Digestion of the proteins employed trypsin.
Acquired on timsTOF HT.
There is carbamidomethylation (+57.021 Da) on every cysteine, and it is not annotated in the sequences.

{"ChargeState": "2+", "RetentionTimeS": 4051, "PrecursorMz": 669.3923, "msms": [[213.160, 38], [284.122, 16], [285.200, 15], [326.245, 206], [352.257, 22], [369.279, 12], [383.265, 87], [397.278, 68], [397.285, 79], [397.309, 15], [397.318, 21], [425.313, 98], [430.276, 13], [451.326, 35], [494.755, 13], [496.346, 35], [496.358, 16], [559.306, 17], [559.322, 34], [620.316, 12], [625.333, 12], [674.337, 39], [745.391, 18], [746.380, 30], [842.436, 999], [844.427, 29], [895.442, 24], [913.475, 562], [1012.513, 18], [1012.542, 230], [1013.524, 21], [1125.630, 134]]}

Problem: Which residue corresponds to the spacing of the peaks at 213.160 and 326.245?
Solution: The gap is 113.085, which matches leucine or isoleucine (L/I), residue mass 113.084.

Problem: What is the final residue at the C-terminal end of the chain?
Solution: It is arginine (R).

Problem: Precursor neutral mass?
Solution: M = (m/z − 1.00728) × 2 = 1336.770 Da.

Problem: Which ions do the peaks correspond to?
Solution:
m/z 430.276: y(4)
m/z 559.322: y(5)
m/z 674.337: y(6)
m/z 745.391: y(7)
m/z 842.436: y(8)
m/z 913.475: y(9)
m/z 1012.542: y(10)
m/z 1125.630: y(11)
m/z 213.160: b(2)
m/z 326.245: b(3)
m/z 425.313: b(4)
m/z 496.346: b(5)
m/z 397.318: a(4)
m/z 284.122: internal PAD
m/z 397.278: internal LLVA

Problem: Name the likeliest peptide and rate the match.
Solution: VLLVAPADEIAAR - 0.99

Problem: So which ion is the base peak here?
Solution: m/z 842.436 is assigned as y(8), that is, the last 8 residues (PADEIAAR), charge 1+.

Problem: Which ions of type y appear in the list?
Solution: y4, y5, y6, y7, y8, y9, y10 and y11.

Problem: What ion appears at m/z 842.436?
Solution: m/z 842.436 corresponds to y(8), i.e. the last 8 residues (PADEIAAR), charge 1+.